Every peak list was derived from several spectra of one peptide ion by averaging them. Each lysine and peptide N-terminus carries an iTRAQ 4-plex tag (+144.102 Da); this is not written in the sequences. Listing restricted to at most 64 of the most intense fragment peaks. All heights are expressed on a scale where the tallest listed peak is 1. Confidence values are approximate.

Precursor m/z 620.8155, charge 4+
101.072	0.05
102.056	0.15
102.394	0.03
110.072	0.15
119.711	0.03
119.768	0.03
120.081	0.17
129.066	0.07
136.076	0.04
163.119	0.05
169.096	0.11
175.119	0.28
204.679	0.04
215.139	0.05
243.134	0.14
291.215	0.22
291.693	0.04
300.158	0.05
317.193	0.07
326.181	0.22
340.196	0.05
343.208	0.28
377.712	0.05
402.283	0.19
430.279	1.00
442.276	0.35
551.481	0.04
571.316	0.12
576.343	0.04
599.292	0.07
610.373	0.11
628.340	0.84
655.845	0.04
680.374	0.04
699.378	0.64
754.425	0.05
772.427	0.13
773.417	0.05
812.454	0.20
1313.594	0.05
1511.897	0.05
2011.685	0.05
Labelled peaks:
- 101.072: int. AG-CO
- 102.056: imm. E
- 129.066: int. AG
- 169.096: int. PA
- 175.119: y1
- 215.139: int. EL-CO
- 243.134: int. EL
- 300.158: int. GEL
- 317.193: b2
- 326.181: y3-NH3
- 343.208: y3
- 402.283: a3
- 430.279: b3
- 442.276: y4
- 571.316: y5
- 610.373: b5-H2O
- 628.340: y6
- 699.378: y7
- 754.425: b7-H2O
- 772.427: b7
- 812.454: y8
- 1313.594: b12
First choice: TALPTSGSS(ph)TGELELLAGEVPAR (doubtful, 30%) or TALPTS(ph)GSSTGELELLAGEVPAR (doubtful, 20%) or TALPT(ph)SGSSTGELELLAGEVPAR (doubtful, 20%) or TALPTSGS(ph)STGELELLAGEVPAR (doubtful, 15%)
The site of the modification is ambiguous.
From protein: Epsin-1 (Epn1, Q80VP1); Protein's organism: Mus musculus

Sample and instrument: The biological source of the sample is Mus musculus. The fragmentation method was HCD.